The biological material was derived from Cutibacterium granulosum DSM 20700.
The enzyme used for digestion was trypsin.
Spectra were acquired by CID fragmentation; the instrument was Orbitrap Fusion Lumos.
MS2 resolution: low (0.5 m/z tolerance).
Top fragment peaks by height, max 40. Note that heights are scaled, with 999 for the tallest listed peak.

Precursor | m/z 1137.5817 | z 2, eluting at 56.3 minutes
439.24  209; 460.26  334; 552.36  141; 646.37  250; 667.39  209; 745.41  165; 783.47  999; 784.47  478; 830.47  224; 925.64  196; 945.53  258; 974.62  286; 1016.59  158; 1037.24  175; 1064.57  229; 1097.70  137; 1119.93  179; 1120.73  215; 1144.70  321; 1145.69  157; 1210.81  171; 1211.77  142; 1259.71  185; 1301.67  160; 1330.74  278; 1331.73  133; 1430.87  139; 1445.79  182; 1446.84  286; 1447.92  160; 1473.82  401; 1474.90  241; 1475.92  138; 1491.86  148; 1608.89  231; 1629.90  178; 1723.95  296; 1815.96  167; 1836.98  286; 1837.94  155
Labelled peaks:
783.47	y7
784.47	y7 isotope
1473.82	b13-H2O
1446.84	y13
646.37	y12-H2O²⁺
1474.90	b13-H2O isotope
1064.57	b9
1210.81	y11
1447.92	y13 isotope
1491.86	b13
1211.77	y11 isotope
1097.70	y10
Proposed sequence: SSYYVDIHVIQSVPPSNVNR
How sure: 0.60
Observed mass: 2273.149 Da